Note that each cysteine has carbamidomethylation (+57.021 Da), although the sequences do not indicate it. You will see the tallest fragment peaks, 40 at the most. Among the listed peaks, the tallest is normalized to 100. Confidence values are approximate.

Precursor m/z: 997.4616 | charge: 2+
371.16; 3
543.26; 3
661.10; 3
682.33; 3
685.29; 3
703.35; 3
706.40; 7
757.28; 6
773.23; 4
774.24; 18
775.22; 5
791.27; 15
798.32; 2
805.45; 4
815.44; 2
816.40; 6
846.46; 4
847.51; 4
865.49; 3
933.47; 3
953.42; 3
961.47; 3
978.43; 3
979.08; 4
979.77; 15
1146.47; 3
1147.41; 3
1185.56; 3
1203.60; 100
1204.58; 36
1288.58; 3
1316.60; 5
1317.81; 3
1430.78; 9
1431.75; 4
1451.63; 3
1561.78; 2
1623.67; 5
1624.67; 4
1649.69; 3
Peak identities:
371.16 y3+ +PVR
543.26 y5+ +TA
706.40 y6+ +Y
805.45 y7+ +V
1203.60 y11+
1316.60 y12+ +I
1430.78 y13+ +N
1561.78 y14+ +M
791.27 b7+
1288.58 b12+
1451.63 b13+ +Y
1623.67 b15+ +TA
1185.56 y11-H2O+
661.10 b6-NH3+
773.23 b7-H2O+
774.24 b7-NH3+
775.22 b7-NH3+ isotope
1204.58 y11+ isotope
1431.75 y13+ isotope
1624.67 b15+ isotope
Sequence: CSGQMNIPDGEVYTAPVR
Assignment confidence: 90%
Chemical formula: C83H132N24O29S2
Monoisotopic mass: 1992.9033 Da
Precursor error: +2.7 ppm
Explained intensity: 75%
Bonds covered: 8 of 17
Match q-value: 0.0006

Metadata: Biological source: Thermaerobacillus caldiproteolyticus. Experimental condition: strain: 1A02591; material: culture supernatant (secretome); medium: casein medium (0.3% casein, 0.2% yeast extract, artificial seawater, pH 7.5); time: 12 h growth at 55°C; extract: TCA/acetone precipitated proteins, trypsin digest; genome: JAEILW000000000. The peptides come from proteins digested with trypsin. Recorded with CID fragmentation (instrument: LTQ Orbitrap Elite). Fragments were measured at unit resolution, so match them within 0.5 m/z.